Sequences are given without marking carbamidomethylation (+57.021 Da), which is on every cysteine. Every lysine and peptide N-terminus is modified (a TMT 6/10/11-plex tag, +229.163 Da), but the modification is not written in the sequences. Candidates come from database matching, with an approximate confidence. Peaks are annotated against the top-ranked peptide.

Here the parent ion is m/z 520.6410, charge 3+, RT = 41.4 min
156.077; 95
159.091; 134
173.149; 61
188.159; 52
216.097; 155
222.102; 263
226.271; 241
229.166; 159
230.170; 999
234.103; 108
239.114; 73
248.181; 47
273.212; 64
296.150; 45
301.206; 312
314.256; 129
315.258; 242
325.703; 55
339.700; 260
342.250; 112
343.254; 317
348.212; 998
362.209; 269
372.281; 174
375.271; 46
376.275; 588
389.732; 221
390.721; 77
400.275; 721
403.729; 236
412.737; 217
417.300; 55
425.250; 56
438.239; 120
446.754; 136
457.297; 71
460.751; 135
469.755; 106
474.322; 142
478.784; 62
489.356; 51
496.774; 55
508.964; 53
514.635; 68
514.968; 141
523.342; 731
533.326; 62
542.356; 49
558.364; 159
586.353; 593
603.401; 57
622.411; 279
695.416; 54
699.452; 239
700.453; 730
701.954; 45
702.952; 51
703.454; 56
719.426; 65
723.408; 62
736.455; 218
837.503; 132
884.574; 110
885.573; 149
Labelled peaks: 376.275 y1 +K, 523.342 y2 +F, 622.411 y3 +V, 736.455 y4 +N, 837.503 y5 +T, 301.206 b1 +A, 400.275 b2 +V, 586.353 b3 +W, 723.408 b4 +H, 362.209 b4(2+), 412.737 b5(2+) +T, 469.755 b6(2+) +N, 719.426 y4-NH3, 403.729 b5-H2O(2+), 460.751 b6-H2O(2+), 273.212 a1, 372.281 a2, 558.364 a3, 695.416 a4, 514.635 precursor-H2O(3+), 514.968 precursor-NH3(3+), 216.097 int. TN, 239.114 int. HT, 159.091 immonium W, 230.170 intact tag
Suggested sequence: AVWHTNVFK [99%]
Elemental formula: C69[13C]8H116N16[15N]2O16; Monoisotopic mass: 1558.9026 Da; Error: -0.9 ppm; Explained intensity: 53%; Backbone bonds with an ion: 8 of 8; Protein: SHC SH2 domain-binding protein 1 (SHCBP1, Q8NEM2); Residues: 117-125; Organism: Homo sapiens; Observed mass: 1558.901 Da

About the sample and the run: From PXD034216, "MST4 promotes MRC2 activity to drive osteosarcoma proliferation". organism=Homo sapiens. Sample conditions: strain: SaOS-2; material: osteosarcoma cells; tmt mix: MST4 overexpression and empty vector control, three replicates each. Digest: trypsin. Run on Orbitrap Fusion, fragmented with HCD.